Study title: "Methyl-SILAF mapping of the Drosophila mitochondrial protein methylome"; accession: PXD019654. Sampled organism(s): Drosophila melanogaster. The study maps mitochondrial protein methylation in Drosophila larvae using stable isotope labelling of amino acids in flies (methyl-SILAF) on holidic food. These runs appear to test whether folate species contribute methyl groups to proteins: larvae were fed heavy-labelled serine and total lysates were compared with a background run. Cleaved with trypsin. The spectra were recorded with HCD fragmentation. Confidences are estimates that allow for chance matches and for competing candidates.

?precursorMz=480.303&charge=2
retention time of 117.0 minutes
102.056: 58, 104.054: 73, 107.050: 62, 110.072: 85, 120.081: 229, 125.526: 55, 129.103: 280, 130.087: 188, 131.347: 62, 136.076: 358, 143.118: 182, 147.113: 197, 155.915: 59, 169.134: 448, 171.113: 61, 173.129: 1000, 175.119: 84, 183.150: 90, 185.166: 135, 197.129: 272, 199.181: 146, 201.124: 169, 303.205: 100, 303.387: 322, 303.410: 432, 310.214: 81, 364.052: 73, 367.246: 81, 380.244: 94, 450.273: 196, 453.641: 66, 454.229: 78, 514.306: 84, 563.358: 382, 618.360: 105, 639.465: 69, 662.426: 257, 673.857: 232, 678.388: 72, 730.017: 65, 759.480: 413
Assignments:
y1 +K: 147.113
y3 +GV: 303.205
y4 +F: 450.273
y5 +I: 563.358
y6 +V: 662.426
y7 +P: 759.480
y7++: 380.244
b2 +SL: 201.124
y1-H2O: 129.103
y1-NH3: 130.087
a2: 173.129
internal-PV-CO: 169.134
internal-PV: 197.129
internal-LPV: 310.214
internal-PVIFG: 514.306
immonium F: 120.081
Matches:
#1 SLPVIFGVK 0.99
Modifications: none; Formula: C47H78N10O11; Explained intensity: 59%; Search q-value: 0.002; Taxon: Drosophila melanogaster; Neutral mass: 958.591 Da; Order not fixed by the main ion series: S1-L2, G7-V8